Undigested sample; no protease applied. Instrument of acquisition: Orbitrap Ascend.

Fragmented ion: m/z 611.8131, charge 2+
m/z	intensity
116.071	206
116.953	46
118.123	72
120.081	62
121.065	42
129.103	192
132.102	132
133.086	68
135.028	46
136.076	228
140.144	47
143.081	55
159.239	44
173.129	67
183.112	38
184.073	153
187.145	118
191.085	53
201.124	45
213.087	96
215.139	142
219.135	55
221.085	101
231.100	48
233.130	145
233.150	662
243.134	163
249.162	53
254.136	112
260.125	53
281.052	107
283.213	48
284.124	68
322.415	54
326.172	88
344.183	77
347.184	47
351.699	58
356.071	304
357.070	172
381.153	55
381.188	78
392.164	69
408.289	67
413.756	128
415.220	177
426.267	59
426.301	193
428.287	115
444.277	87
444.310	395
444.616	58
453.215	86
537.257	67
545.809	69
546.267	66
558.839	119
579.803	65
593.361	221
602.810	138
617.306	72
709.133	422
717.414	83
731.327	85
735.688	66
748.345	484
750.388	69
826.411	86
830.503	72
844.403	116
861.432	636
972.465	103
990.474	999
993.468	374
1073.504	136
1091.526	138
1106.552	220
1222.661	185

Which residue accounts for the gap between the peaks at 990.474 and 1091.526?
The difference is 101.052, which corresponds to threonine (T), residue mass 101.048.

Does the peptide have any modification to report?
None to report.

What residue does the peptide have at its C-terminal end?
Leucine or isoleucine (L/I)

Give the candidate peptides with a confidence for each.
KMVNSGMLETI, firm

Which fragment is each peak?
132.102 (y1), 215.139 (y2-18), 233.150 (y2), 344.183 (y3-18), 537.257 (b10-18(2+)), 546.267 (b10(2+)), 602.810 (parent-18(2+)), 617.306 (b6), 731.327 (b7-17), 748.345 (b7), 844.403 (b8-17), 861.432 (b8), 972.465 (b9-18), 990.474 (b9), 1073.504 (b10-18), 1091.526 (b10)

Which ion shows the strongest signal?
Assignment for m/z 990.474: b9, i.e. the first 9 residues (KMVNSGMLE), charge 1+.

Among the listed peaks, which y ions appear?
y1 and y2.